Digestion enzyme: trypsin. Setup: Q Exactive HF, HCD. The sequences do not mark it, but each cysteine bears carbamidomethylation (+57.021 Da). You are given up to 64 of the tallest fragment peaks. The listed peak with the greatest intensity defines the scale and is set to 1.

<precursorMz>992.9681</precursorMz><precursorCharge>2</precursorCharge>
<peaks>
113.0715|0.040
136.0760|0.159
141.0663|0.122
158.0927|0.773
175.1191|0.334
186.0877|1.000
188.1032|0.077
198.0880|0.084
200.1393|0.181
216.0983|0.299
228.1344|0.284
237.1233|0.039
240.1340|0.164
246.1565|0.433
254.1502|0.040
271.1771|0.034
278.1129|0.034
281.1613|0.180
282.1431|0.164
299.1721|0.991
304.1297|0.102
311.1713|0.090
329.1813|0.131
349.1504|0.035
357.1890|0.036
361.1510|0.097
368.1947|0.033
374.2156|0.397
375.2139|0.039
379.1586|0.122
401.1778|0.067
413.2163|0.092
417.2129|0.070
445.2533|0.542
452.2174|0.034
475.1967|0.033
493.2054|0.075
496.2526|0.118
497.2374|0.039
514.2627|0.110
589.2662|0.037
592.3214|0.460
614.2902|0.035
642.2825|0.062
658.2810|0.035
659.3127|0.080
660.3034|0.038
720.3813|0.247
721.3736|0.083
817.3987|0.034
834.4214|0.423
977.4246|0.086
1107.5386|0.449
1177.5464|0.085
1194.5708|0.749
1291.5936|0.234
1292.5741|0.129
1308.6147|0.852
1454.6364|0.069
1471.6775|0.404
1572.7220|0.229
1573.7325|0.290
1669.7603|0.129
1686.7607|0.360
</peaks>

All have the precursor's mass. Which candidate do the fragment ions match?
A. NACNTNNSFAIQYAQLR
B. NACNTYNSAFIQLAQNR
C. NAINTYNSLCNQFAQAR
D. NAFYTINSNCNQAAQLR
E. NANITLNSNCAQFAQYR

C, that is, NAINTYNSLCNQFAQAR. Ion types: b and y; matched: 2 for A, 3 for B, 17 for C, 2 for D and 6 for E.

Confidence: almost certain
Assignments:
  175.1191 y1
  246.1565 y2
  374.2156 y3
  445.2533 y4
  592.3214 y5
  720.3813 y6
  834.4214 y7
  1107.5386 y9
  1194.5708 y10
  1308.6147 y11
  1471.6775 y12
  1572.7220 y13
  1686.7607 y14
  186.0877 b2
  299.1721 b3
  413.2163 b4
  514.2627 b5
  357.1890 y3-NH3
  817.3987 y7-NH3
  977.4246 y8-NH3
  1177.5464 y10-NH3
  1291.5936 y11-NH3
  281.1613 b3-H2O
  282.1431 b3-NH3
  496.2526 b5-H2O
  497.2374 b5-NH3
  659.3127 b6-H2O
  660.3034 b6-NH3
  158.0927 a2
  271.1771 a3
  188.1032 int NT-CO
  198.0880 int NT-H2O
  200.1393 int IN-CO
  216.0983 int NT
  228.1344 int IN
  278.1129 int YN
  311.1713 int INT-H2O
  329.1813 int INT
  475.1967 int NSLC
  493.2054 int NTYN
  136.0760 Y immonium
  1573.7325 y13 iso1